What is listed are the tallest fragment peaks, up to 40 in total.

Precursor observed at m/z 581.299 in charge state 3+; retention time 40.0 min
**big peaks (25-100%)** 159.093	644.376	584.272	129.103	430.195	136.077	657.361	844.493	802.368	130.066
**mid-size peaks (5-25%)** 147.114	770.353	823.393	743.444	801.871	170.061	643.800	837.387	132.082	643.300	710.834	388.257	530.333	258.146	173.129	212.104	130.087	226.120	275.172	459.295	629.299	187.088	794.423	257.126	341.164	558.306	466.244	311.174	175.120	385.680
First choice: DKADPGWQTVNAALQK (firm, 99%)
Modified residues: none
Molecular formula: C76H120N22O25
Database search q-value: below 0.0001
Organism: Trichoplusia ni
Ion assignments:
imm W: 159.09
y6: 644.38
b6: 584.27
y1-H2O: 129.10
b4: 430.20
y8: 844.49
y1: 147.11
b7: 770.35
y7: 743.44
y3: 388.26
y5: 530.33
y2-NH3: 258.15
y1-NH3: 130.09
b2-H2O: 226.12
y2: 275.17
y4: 459.30
internal-NAA: 257.13
internal-PGW: 341.16
b7²⁺: 385.68

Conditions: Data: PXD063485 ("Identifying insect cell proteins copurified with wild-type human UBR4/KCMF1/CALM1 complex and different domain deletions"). Origin (species): Trichoplusia ni. Sample details: strain: High Five cells; material: purified recombinant human UBR4/KCMF1/CALM1 complex with copurified insect proteins; extract: HisTrap affinity and size-exclusion purification. Protein cleavage by trypsin. Acquisition: HCD on Orbitrap Exploris 480.